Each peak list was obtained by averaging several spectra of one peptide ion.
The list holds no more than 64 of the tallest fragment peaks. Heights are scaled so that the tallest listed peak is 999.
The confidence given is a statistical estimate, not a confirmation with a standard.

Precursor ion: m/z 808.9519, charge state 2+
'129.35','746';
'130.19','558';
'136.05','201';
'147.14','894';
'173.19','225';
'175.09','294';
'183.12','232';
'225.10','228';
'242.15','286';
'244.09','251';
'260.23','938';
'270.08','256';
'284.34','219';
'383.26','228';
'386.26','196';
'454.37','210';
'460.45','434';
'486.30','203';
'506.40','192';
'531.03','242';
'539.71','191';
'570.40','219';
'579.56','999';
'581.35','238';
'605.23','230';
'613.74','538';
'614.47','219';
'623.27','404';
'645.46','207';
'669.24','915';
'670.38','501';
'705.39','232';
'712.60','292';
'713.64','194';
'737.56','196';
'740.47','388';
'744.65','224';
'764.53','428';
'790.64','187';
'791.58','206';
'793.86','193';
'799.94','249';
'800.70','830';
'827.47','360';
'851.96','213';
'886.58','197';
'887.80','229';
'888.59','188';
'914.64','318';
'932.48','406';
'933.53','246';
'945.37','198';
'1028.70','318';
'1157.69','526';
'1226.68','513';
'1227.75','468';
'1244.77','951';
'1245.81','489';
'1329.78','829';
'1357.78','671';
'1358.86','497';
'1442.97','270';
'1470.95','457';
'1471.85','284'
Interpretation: RIIATGGASSNESILK (0.99)
Mods: none
Formula: C68H121N21O24
Bond coverage: 12 of 15
Order not fixed by the main ion series: R1-I2, T5-G7
Peak assignments:
'129.35','746' "a1 or y1-H2O";
'130.19','558' "?";
'136.05','201' "?";
'147.14','894' "y1";
'173.19','225' "?";
'175.09','294' "?";
'183.12','232' "?";
'225.10','228' "?";
'242.15','286' "a2 or y2-H2O";
'244.09','251' "?";
'260.23','938' "y2";
'270.08','256' "b2";
'284.34','219' "?";
'383.26','228' "b3";
'386.26','196' "?";
'454.37','210' "b4";
'460.45','434' "y4";
'486.30','203' "?";
'506.40','192' "?";
'531.03','242' "?";
'539.71','191' "?";
'570.40','219' "?";
'579.56','999' "b12++";
'581.35','238' "?";
'605.23','230' "?";
'613.74','538' "?";
'614.47','219' "?";
'623.27','404' "?";
'645.46','207' "?";
'669.24','915' "b7";
'670.38','501' "b7 isotope";
'705.39','232' "?";
'712.60','292' "?";
'713.64','194' "?";
'737.56','196' "?";
'740.47','388' "b8";
'744.65','224' "?";
'764.53','428' "?";
'790.64','187' "y7";
'791.58','206' "?";
'793.86','193' "?";
'799.94','249' "precursor-H2O++";
'800.70','830' "?";
'827.47','360' "b9";
'851.96','213' "?";
'886.58','197' "a10";
'887.80','229' "?";
'888.59','188' "?";
'914.64','318' "b10";
'932.48','406' "?";
'933.53','246' "?";
'945.37','198' "?";
'1028.70','318' "b11";
'1157.69','526' "b12";
'1226.68','513' "b13-H2O";
'1227.75','468' "b13-H2O isotope";
'1244.77','951' "b13";
'1245.81','489' "b13 isotope";
'1329.78','829' "?";
'1357.78','671' "b14";
'1358.86','497' "b14 isotope";
'1442.97','270' "?";
'1470.95','457' "b15";
'1471.85','284' "b15 isotope"

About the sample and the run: Sample source (organism): Zea mays. Frag. method: HCD. Fragments were measured at unit resolution, so match them within 0.5 m/z.